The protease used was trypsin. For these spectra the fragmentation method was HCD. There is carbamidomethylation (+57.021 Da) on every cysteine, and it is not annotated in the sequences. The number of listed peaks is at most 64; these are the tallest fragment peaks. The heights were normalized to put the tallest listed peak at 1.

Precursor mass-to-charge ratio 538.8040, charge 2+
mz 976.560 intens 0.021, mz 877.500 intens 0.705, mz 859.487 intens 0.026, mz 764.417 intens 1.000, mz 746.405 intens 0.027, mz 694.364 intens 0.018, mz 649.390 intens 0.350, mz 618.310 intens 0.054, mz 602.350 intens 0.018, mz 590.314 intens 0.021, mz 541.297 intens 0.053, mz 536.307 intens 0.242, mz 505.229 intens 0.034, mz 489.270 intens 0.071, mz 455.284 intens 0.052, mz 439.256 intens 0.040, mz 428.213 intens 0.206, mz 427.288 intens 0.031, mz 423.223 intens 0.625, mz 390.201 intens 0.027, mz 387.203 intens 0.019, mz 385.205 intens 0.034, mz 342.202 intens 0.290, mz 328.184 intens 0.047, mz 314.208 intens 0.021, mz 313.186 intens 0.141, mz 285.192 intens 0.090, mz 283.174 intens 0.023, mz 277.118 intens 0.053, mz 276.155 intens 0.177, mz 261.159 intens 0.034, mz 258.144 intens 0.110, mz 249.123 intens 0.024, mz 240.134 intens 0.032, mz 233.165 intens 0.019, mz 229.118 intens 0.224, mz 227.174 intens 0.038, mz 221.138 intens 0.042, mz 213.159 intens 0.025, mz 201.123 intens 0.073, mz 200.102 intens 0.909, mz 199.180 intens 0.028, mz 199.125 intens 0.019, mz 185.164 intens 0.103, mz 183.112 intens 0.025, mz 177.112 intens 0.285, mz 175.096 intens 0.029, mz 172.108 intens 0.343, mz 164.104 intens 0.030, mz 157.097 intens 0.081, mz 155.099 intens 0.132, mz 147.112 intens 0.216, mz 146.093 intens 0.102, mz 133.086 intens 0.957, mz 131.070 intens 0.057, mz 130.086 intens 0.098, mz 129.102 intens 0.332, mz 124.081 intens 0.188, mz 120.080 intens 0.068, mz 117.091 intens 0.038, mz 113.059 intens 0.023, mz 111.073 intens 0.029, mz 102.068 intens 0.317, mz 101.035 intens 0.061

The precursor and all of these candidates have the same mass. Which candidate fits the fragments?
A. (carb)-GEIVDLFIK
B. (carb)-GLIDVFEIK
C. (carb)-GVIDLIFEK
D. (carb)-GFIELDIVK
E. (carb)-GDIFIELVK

C, that is, (carb)-GVIDLIFEK. Matched b and y ions stand at 3 for A, 5 for B, 14 for C, 3 for D and 3 for E.

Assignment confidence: 99%
Assignments: 101.035 is b1, 120.080 is F immonium, 129.102 is y1-H2O, 130.086 is y1-NH3, 147.112 is y1, 172.108 is a2, 185.164 is internal-VI-CO, 199.180 is internal-LI-CO, 200.102 is b2, 201.123 is internal-ID-CO, 213.159 is internal-VI, 227.174 is internal-LI, 229.118 is internal-ID, 233.165 is internal-IF-CO, 249.123 is internal-FE-CO, 258.144 is y2-H2O, 261.159 is internal-IF, 276.155 is y2, 277.118 is internal-FE, 285.192 is a3, 313.186 is b3, 328.184 is internal-VID, 342.202 is internal-IDL, 390.201 is internal-IFE, 423.223 is y3, 428.213 is b4, 439.256 is y7++, 455.284 is internal-IDLI, 489.270 is internal-DLIF, 536.307 is y4, 541.297 is b5, 649.390 is y5, 746.405 is y6-H2O, 764.417 is y6, 859.487 is y7-H2O, 877.500 is y7, 976.560 is y8